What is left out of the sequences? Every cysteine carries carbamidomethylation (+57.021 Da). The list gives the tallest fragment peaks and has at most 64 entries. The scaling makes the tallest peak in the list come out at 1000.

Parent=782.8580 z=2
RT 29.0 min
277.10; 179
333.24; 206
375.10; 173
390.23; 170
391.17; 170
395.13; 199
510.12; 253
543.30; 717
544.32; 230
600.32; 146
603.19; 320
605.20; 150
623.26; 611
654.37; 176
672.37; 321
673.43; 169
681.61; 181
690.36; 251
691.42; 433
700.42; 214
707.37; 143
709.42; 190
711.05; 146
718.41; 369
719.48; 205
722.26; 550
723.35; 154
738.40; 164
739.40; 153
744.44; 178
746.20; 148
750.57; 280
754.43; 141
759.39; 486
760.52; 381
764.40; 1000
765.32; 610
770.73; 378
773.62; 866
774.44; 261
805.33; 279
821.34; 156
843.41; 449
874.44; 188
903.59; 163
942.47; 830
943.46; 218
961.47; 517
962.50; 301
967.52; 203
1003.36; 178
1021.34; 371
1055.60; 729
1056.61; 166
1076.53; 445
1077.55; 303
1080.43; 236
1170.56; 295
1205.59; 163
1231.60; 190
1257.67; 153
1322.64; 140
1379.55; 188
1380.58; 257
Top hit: NKIEDGSVVLDSCE
Certainty: 99%
Mods: only the fixed ones | Monoisotopic mass: 1563.7087 Da | Bond coverage: 10 of 13
Identified fragments: 773.62 is precursor-H2O++, 942.47 is b9, 1055.60 is b10, 623.26 is y5, 722.26 is y6, 843.41 is b8, 1170.56 is b11, 510.12 is y4, 1080.43 is y10, 943.46 is b9 isotope, 395.13 is y3, 709.42 is b13++, 744.44 is b7, 1056.61 is b10 isotope, 821.34 is y7, 723.35 is y6 isotope, 1257.67 is b12, 605.20 is y5-H2O, 600.32 is b5, 1322.64 is y12

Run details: Conditions of this sample: run type: standard; material: synthetic tryptic peptide pool. MS/MS on Orbitrap Fusion ETD, fragmentation by CID. Fragments were measured at unit resolution, so match them within 0.5 m/z. These are synthetic peptides, not a digest.